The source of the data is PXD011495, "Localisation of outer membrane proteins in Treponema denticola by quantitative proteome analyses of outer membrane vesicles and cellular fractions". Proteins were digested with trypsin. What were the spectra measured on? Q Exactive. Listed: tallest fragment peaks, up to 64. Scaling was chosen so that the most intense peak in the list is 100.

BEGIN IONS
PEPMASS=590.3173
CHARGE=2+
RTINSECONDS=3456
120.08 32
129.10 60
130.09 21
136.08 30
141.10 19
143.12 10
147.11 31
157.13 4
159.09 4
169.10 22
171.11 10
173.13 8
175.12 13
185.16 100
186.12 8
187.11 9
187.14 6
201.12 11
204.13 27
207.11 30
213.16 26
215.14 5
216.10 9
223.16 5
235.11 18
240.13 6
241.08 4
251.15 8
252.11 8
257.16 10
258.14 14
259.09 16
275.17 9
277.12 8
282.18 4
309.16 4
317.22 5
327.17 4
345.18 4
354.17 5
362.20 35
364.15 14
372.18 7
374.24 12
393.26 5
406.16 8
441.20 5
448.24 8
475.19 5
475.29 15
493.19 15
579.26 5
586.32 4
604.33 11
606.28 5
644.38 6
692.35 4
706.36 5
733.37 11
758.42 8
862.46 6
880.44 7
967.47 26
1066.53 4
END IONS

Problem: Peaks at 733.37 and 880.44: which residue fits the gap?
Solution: The residue mass of phenylalanine (F) is 147.07, which matches the gap of 147.07.

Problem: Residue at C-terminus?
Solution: Lysine (K)

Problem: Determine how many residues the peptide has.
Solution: Residue count: 10.

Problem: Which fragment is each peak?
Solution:
ion	m/z
y1 +K	147.11
y2 +Q	275.17
y3 +S	362.20
y4 +L	475.29
y5 +E	604.33
y6 +E	733.37
y7 +F	880.44
y8 +S	967.47
y9 +V	1066.53
b2 +IV	213.16
y1-18	129.10
y1-17	130.09
y2-18	257.16
y2-17	258.14
y3-17	345.18
y5-18	586.32
b3-18	282.18
a2	185.16
int VS-18	169.10
int LS-28	173.13
int VS	187.11
int LS	201.12
int SF-28	207.11
int SQ	216.10
int SF	235.11
int EE-18	241.08
int EE	259.09
int FE	277.12
int EEL-18	354.17
int SFE	364.15
int EEL	372.18
int FEE	406.16
int SFEE	493.19
F immonium	120.08

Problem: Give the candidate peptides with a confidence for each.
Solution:
1. IVSFEELSQK | very strong, 99%

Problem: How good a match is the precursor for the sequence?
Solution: Theoretical m/z 590.3164; mass error +1.5 ppm.

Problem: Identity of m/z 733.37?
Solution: m/z: 733.37 | Ion: y6 | Description: the last 6 residues (EELSQK), charge 1+

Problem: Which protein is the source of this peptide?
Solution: HD domain-containing protein (TDE_1299, Q73N57), residues 320 to 329.